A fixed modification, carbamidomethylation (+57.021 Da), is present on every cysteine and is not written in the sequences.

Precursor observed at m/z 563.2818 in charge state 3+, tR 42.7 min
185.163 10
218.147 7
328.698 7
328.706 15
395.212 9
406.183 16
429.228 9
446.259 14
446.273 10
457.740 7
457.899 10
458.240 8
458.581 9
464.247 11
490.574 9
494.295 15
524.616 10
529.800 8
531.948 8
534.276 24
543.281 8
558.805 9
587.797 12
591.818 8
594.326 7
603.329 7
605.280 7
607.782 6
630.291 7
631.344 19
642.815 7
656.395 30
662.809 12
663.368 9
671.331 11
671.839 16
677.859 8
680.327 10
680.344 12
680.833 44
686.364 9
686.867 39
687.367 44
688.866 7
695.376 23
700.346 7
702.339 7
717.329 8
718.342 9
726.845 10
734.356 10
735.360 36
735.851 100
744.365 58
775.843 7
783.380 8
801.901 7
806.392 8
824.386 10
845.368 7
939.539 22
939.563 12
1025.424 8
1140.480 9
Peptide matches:
- SIQGQHTIS[Phospho]PLDLAK | fairly confident
Mods: phosphorylation on S9
Elemental formula: C70H119N20O26P
Monoisotopic mass: 1686.8342 Da
Share of listed intensity explained: 56%
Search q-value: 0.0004
Species: Homo sapiens
Matched peaks: 735.851 (b13++) | 744.365 (y13++) | 687.367 (b13-H3PO4++ 13C) | 686.867 (b13-H3PO4++) | 735.360 (y13-H2O++) | 656.395 (y6) | 534.276 (y14+++) | 695.376 (y13-H3PO4++) | 939.539 (y9-H3PO4) | 631.344 (y12-H3PO4++) | 671.839 (y12-H2O++ 13C) | 328.706 (y6++) | 446.259 (y4) | 587.797 (y10++) | 680.344 (y12++) | 671.331 (y12-H2O++) | 726.845 (b13-H2O++) | 734.356 (b7-H2O) | 429.228 (y4-NH3) | 642.815 (y11-H2O++) | 218.147 (y2)

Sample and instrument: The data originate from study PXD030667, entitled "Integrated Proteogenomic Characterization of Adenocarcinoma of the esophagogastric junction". Origin (species): Homo sapiens. Digestion of the proteins employed trypsin. The instrument used was autoflex.